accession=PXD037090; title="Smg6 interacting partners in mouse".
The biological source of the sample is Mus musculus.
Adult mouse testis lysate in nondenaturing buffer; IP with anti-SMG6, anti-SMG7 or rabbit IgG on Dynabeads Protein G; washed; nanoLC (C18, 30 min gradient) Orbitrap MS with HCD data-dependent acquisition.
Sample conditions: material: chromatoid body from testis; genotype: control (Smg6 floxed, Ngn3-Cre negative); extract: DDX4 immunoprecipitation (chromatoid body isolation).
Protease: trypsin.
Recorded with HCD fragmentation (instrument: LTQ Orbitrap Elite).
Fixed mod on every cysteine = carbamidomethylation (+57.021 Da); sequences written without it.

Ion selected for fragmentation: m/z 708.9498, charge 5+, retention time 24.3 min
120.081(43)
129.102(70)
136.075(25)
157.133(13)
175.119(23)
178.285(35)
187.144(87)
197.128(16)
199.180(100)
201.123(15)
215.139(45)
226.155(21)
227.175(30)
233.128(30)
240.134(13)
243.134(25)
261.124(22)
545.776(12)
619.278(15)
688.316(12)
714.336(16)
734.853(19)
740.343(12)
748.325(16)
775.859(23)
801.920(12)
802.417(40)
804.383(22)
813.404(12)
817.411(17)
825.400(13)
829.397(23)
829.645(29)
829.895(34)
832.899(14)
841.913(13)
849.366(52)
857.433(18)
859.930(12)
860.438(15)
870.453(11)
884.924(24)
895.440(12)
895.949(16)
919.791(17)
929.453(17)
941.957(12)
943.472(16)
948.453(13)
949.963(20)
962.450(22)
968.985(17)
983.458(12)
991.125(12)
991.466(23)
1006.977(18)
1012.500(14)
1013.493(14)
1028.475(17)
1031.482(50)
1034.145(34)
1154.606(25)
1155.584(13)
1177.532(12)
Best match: LITLEEEMTKYKPESDELTAEKITEFCHR
Match probability: 90%
Other possibilities: none
PTMs: only the fixed ones | Elemental formula: C154H246N38O53S2 | Theoretical neutral mass: 3539.7164 Da | Precursor error: -1.1 ppm | Share of listed intensity explained: 33% | Backbone bonds with an ion: 11 of 28 | Taxon: Mus musculus | Precursor neutral mass: 3539.713 Da
Peaks accounted for: 175.119 is y1; 619.278 is y4; 748.325 is y5; 849.366 is y6; 962.450 is y7; 545.776 is y8++; 817.411 is y13++; 1031.482 is y17++; 991.125 is y24+++; 1034.145 is y25+++; 227.175 is b2; 860.438 is b22+++; 199.180 is a2; 120.081 is immonium F; 136.075 is immonium Y; 991.466 is y24+++ isotope